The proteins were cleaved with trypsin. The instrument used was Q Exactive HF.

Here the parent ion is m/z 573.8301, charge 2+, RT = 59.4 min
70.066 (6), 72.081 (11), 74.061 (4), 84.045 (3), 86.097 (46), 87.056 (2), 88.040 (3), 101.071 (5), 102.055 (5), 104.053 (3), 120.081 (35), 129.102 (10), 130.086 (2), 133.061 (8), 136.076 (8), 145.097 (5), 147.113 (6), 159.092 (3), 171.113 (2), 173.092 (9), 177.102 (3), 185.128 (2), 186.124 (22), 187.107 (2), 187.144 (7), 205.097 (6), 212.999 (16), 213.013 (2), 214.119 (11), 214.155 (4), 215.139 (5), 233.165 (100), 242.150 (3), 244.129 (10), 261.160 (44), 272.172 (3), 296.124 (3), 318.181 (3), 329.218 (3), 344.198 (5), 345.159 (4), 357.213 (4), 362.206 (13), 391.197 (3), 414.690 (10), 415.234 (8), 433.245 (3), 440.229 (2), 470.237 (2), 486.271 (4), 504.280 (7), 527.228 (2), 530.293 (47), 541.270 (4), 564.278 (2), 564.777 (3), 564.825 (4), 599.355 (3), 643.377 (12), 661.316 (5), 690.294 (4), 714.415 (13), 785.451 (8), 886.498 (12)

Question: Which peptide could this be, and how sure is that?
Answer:
#1 FITAAIPASQK (confidence 0.99)

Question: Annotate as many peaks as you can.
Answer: 70.066 Imm-P, 74.061 Imm-T, 84.045 Imm-Q-NH3, 86.097 Imm-L/I, 101.071 Imm-Q, 120.081 Imm-F, 129.102 y1-H2O, 130.086 y1-NH3, 145.097 internal-TA-CO, 147.113 y1, 173.092 internal-TA, 185.128 internal-AI, 187.144 internal-IT-CO, 215.139 internal-IT, 233.165 a2, 244.129 internal-TAA, 261.160 b2, 344.198 b3-H2O, 357.213 internal-ITAA, 362.206 b3, 415.234 b4-H2O, 433.245 b4, 486.271 b5-H2O, 504.280 b5, 530.293 y5, 564.825 prec-H2O^2, 599.355 b6-H2O, 643.377 y6, 714.415 b7, 785.451 b8, 886.498 y9

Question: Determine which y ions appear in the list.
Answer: y1, y5, y6 and y9.

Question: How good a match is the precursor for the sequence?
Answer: Expected m/z 573.8295; deviation +1.0 ppm.

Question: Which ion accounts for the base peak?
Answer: The ion a2 accounts for m/z 233.165: the first 2 residues (FI), charge 1+, minus CO.

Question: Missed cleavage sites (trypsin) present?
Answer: None present.